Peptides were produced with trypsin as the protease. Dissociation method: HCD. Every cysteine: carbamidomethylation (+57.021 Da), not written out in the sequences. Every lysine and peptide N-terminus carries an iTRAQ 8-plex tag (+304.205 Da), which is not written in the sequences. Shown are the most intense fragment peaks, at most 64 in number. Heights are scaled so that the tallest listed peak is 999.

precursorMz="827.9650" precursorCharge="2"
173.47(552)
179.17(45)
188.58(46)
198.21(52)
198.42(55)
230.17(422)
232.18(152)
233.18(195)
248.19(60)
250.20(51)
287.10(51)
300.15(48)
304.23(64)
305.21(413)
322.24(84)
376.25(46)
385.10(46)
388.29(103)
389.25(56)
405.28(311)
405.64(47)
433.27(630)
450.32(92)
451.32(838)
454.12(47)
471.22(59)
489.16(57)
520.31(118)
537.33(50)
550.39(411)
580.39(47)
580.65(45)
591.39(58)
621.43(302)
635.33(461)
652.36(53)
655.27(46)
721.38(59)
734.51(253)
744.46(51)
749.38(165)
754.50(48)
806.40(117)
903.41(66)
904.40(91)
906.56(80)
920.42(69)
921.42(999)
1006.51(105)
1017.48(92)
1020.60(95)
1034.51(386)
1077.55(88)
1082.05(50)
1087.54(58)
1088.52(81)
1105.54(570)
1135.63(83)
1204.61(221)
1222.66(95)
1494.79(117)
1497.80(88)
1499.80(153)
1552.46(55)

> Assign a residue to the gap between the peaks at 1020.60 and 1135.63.
The distance between the peaks is 115.03, which fits the residue mass of aspartate (D), 115.03.

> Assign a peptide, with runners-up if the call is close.
QSDNGDLAVK [99%]

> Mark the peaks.
b6	921.42
y1	451.32
b1	433.27
b8	1105.54
b3	635.33
cleaved tag	305.21
y2	550.39
b7	1034.51
a1	405.28
y3	621.43
y4	734.51
b9	1204.61
b4	749.38
b2	520.31
b5	806.40
a7	1006.51
y9	1222.66
y7	1020.60
b7-NH3	1017.48
b6-NH3	904.40
a8	1077.55
y8	1135.63
b8-NH3	1088.52
y6	906.56
b6-H2O	903.41
a4	721.38
b8-H2O	1087.54
internal DNG	287.10
internal DLA	300.15